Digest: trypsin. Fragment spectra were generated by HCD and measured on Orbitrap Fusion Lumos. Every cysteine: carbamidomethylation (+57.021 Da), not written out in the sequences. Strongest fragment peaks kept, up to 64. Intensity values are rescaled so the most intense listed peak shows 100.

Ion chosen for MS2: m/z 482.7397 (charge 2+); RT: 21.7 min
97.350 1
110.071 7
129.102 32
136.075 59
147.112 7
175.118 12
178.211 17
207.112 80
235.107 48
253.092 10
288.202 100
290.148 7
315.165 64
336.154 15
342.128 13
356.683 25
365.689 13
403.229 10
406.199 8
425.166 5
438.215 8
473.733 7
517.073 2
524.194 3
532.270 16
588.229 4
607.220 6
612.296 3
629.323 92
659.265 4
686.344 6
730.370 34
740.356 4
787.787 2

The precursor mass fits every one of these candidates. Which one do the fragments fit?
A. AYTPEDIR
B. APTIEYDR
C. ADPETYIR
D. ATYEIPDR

Candidate A. Compare the matched b and y ions: 10 for A, 2 for B, 2 for C and 5 for D.

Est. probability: 0.99
Annotated peaks:
136.075,immonium Y
175.118,y1
207.112,a2
235.107,b2
288.202,y2
315.165,y5++
336.154,b3
342.128,int. PED
356.683,y6-H2O++
365.689,y6++
403.229,y3
438.215,y7-H2O++
473.733,prec-H2O++
532.270,y4
612.296,y5-NH3
629.323,y5
659.265,b6-H2O
730.370,y6